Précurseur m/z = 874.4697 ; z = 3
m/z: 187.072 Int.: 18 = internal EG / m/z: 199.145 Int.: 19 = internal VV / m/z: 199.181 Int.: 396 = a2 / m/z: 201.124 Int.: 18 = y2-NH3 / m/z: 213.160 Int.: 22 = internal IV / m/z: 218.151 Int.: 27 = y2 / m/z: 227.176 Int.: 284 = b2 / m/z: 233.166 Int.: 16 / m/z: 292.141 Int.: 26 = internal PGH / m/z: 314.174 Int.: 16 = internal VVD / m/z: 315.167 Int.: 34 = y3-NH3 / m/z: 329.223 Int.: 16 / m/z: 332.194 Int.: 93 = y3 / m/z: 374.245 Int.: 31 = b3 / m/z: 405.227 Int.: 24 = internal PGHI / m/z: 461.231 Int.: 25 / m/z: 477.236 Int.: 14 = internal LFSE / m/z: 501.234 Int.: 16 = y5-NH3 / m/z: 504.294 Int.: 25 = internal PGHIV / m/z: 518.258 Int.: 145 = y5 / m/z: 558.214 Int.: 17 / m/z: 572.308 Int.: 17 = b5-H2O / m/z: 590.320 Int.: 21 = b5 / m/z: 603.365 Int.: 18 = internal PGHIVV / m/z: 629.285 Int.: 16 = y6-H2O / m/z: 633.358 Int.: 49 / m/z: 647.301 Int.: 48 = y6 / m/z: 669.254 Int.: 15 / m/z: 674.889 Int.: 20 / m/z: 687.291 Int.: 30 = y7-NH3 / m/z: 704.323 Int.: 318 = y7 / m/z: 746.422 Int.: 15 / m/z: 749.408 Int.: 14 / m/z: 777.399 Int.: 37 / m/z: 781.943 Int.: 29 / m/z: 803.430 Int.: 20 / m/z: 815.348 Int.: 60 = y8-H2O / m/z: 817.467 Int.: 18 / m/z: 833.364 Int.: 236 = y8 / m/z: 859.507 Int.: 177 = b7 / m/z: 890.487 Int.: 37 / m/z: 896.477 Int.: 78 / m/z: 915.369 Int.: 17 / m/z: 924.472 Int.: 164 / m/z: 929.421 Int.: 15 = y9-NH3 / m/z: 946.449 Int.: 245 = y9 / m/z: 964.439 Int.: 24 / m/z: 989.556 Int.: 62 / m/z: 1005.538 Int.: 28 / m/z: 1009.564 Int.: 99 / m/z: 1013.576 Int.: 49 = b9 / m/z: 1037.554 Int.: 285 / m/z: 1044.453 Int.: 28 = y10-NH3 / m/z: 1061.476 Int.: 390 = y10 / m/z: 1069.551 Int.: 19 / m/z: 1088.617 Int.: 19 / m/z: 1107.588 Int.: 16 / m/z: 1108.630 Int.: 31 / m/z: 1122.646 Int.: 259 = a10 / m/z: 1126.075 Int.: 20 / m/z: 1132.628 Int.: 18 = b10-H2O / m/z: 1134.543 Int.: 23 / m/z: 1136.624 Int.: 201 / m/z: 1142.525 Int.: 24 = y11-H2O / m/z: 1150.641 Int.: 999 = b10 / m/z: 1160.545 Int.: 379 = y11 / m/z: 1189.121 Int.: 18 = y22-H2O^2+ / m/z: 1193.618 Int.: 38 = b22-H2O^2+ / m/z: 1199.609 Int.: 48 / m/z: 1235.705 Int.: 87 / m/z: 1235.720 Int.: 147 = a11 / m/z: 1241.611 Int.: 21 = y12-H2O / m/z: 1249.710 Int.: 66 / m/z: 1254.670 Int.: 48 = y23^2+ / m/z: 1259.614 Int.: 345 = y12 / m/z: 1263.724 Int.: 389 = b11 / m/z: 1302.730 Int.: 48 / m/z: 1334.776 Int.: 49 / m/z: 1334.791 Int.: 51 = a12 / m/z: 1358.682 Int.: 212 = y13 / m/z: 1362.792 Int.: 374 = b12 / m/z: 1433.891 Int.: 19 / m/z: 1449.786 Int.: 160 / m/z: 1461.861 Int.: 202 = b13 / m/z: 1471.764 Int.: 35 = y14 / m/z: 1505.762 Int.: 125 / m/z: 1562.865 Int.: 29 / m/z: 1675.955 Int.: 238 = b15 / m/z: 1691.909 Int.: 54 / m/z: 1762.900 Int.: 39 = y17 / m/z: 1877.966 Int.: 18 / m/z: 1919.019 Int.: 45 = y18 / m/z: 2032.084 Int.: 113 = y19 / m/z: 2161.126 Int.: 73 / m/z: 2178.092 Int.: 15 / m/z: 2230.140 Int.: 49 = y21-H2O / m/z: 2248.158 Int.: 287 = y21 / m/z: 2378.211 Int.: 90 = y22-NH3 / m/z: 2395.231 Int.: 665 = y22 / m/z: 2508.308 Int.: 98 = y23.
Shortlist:
1. ILFSELRPGHIVVVDIEGEGENAK (99%)
Mods: none; Calculated monoisotopic mass: 2620.3861 Da; Precursor mass error: +0.5 ppm; Bond coverage: 19 of 23; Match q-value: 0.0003; Measured neutral mass: 2620.387 Da

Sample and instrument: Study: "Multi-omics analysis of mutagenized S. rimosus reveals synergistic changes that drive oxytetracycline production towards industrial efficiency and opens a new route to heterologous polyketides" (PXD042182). Derived from Streptomyces rimosus subsp. rimosus. Sample details: material: cells. Cleaved with trypsin. Instrument = Q Exactive HF. Multiply charged fragments may be listed at their singly charged m/z, since the data were charge-deconvoluted.